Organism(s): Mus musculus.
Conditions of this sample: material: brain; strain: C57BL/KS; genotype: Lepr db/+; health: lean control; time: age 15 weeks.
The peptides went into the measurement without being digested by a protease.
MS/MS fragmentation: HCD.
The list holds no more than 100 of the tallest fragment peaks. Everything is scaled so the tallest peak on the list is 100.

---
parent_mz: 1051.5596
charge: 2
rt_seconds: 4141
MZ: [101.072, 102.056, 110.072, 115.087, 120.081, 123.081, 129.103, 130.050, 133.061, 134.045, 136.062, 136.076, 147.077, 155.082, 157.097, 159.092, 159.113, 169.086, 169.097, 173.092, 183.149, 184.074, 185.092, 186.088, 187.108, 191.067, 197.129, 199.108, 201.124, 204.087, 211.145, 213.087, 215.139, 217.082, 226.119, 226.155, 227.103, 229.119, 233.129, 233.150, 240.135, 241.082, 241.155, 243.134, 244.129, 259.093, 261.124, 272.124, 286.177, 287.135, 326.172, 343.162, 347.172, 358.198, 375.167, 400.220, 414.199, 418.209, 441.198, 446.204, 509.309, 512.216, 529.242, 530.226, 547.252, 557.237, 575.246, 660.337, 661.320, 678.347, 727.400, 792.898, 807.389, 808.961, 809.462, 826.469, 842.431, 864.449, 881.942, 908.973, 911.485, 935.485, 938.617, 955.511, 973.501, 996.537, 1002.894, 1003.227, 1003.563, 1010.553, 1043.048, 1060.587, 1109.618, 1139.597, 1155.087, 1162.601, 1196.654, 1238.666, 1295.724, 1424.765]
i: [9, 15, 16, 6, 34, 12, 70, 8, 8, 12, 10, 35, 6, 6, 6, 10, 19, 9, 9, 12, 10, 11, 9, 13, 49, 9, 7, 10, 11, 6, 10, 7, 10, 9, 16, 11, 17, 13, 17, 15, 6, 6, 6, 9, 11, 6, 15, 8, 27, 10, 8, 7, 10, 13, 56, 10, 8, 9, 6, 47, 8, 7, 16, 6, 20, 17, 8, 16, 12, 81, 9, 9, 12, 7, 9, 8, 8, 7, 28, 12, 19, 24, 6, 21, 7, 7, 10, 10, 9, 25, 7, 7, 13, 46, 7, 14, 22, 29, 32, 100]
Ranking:
  SVVPSPKVSDTVVEPYNATL (fairly confident, 90%)
Modifications: none | Molecular formula: C94H152N22O32 | Monoisotopic mass: 2101.0943 Da | Explained intensity: 42% | Bond coverage: 7 of 19 | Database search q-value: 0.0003 | Order not fixed by the main ion series: S1-V2, P4-D10, T11-V12, P15-A18, T19-L20
Peak assignments:
102.056: E immonium
136.076: Y immonium
159.113: a2
169.097: b2-18
187.108: b2
215.139: y2-18
233.150: y2
286.177: b3
287.135: NAT internal
326.172: VEP internal
375.167: PYN internal
400.220: y4-18
446.204: PYNA internal
509.309: PSPKV internal
547.252: PYNAT internal
660.337: y6-18
661.320: y6-17
678.347: y6
807.389: y7
908.973: y17(2+)
935.485: b18(2+)
996.537: b10
1043.048: prec-17(2+)
1196.654: b12
1295.724: b13
1424.765: b14